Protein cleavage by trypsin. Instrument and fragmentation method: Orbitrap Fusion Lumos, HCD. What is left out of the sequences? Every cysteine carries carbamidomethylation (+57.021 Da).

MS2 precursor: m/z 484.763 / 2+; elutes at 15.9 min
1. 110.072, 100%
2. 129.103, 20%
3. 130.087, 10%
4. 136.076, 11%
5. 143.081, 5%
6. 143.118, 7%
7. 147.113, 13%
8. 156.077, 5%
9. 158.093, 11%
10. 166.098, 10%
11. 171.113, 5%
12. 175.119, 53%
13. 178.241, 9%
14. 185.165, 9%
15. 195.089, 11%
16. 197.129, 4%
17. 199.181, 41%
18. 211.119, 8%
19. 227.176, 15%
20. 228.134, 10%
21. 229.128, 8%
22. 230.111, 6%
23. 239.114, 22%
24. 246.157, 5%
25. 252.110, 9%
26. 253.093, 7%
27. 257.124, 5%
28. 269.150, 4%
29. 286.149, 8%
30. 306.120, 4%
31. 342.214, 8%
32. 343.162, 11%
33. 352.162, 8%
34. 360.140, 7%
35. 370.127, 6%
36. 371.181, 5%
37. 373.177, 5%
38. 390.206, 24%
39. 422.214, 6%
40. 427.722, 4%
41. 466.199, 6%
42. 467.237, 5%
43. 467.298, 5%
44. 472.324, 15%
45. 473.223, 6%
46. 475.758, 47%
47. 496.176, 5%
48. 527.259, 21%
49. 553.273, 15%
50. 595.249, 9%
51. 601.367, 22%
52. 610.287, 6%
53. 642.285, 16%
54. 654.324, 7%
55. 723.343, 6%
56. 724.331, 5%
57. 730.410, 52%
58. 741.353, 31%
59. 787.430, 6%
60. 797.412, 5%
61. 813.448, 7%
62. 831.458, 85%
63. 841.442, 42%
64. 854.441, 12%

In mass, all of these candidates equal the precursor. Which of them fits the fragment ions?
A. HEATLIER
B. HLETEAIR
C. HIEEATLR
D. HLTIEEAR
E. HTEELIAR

Final answer: E, HTEELIAR. Matched b and y ions by option: 2 for A, 3 for B, 2 for C, 3 for D and 8 for E.

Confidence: 99%
Fragment annotation: {"175.119": "y1", "246.157": "y2", "472.324": "y4", "601.367": "y5", "730.410": "y6", "831.458": "y7", "239.114": "b2", "610.287": "b5", "158.093": "y1-NH3", "229.128": "y2-NH3", "342.214": "y3-NH3", "813.448": "y7-H2O", "211.119": "a2", "475.758": "parent-H2O 2+", "199.181": "internal LI-CO", "227.176": "internal LI", "360.140": "internal TEE", "473.223": "internal TEEL", "110.072": "imm(H)"}